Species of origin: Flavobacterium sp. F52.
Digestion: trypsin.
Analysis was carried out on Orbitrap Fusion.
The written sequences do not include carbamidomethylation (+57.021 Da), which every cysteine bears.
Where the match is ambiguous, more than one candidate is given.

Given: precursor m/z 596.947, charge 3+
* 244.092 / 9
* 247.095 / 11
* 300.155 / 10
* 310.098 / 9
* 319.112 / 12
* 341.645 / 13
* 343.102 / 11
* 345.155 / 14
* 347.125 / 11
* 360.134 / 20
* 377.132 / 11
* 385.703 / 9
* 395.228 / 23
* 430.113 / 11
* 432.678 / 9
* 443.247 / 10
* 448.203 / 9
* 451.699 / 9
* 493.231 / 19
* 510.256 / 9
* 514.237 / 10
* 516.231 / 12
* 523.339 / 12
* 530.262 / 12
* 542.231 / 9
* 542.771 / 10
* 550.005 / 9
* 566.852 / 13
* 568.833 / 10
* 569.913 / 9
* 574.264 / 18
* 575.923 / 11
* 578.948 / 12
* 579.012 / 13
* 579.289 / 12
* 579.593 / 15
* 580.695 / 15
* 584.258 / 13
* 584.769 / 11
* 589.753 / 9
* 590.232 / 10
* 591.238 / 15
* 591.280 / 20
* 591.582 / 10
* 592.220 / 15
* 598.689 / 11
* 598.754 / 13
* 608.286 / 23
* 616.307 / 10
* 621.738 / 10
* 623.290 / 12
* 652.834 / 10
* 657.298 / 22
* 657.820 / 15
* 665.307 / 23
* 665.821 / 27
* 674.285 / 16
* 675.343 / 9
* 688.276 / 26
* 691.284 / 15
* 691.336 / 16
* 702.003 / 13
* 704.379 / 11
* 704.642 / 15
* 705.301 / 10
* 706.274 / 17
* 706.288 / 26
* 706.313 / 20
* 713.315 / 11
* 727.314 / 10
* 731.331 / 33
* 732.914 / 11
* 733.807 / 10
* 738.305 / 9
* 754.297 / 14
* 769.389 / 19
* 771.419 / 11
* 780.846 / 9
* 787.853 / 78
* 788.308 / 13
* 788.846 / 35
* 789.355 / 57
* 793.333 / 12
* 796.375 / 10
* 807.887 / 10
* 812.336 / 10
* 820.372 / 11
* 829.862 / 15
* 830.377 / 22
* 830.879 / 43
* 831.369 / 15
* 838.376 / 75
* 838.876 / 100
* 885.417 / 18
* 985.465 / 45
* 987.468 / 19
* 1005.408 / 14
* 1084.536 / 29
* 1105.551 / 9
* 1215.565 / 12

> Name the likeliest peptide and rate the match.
{"ITNMNMVTDMDKFTK": "very strong"}

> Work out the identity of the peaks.
395.23	y3 +FTK
769.39	y6 +MDK
985.47	y8 +TD
493.23	y8(2+)
1084.54	y9 +V
542.77	y9(2+)
1215.57	y10 +M
608.29	y10(2+)
665.31	y11(2+) +N
787.85	y13(2+) +NM
838.38	y14(2+) +T
574.26	b5
705.30	b6 +M
829.86	y14-NH3(2+)
688.28	b6-NH3
591.28	p-NH3(3+)
360.13	int. NMN
377.13	int. MNM
838.88	y14(2+) 13C

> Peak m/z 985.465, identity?
m/z: 985.465 | Ion: y8 | Description: the last 8 residues (TDMDKFTK), charge 1+

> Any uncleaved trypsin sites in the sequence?
1 missed: after K12.